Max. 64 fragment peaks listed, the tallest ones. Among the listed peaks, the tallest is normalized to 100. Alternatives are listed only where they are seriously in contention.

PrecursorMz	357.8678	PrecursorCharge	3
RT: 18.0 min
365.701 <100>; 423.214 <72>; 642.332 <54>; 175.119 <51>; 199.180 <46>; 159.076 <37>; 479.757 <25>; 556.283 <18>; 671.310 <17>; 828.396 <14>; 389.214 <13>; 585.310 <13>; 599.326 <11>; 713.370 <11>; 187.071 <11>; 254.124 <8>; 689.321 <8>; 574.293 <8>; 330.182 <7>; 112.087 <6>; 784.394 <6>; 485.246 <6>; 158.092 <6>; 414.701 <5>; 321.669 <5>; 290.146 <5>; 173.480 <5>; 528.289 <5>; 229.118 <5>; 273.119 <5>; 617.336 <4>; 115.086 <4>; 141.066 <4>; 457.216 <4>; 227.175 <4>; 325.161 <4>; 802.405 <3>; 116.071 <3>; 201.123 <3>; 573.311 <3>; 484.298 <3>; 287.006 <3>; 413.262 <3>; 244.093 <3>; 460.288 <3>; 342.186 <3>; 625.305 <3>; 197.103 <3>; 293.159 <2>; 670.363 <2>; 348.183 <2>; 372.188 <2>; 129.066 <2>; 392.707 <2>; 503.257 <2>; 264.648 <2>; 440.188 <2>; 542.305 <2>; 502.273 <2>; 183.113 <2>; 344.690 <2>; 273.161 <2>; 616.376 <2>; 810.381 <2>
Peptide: LIDAGGRVDR
Certainty: very high
Chemical formula: C44H78N16O15
Mass error: -1.6 ppm
Bond coverage: 8 of 9
Observed mass: 1070.582 Da
Order not fixed by the main ion series: none
Matched peaks: y_1 at 175.119, y_2 at 290.146, y_3 at 389.214, y_4++ at 273.161, y_6++ at 330.182, y_7++ at 365.701, y_8++ at 423.214, y_9++ at 479.757, b_2 at 227.175, y_1-NH3 at 158.092, y_2-NH3 at 273.119, y_3-NH3 at 372.188, y_4-NH3 at 528.289, y_4-NH3++ at 264.648, y_5-NH3 at 585.310, y_5-NH3++ at 293.159, y_6-NH3 at 642.332, y_6-NH3++ at 321.669, y_7-NH3 at 713.370, y_8-NH3 at 828.396, y_8-NH3++ at 414.701, a_2 at 199.180, internal AG at 129.066, internal DA-CO at 159.076, internal DA at 187.071, internal ID-CO at 201.123, internal ID at 229.118, internal DAG at 244.093, internal AGGR at 342.186, imm(R-NH3) at 112.087

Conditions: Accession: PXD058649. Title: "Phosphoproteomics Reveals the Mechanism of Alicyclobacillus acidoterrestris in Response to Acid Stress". The sample was sourced from Alicyclobacillus acidoterrestris. Experimental condition: material: cells; medium: AAM medium. Enzymatic digestion was performed using trypsin. The spectra come from Q Exactive HF, and fragmentation was by HCD.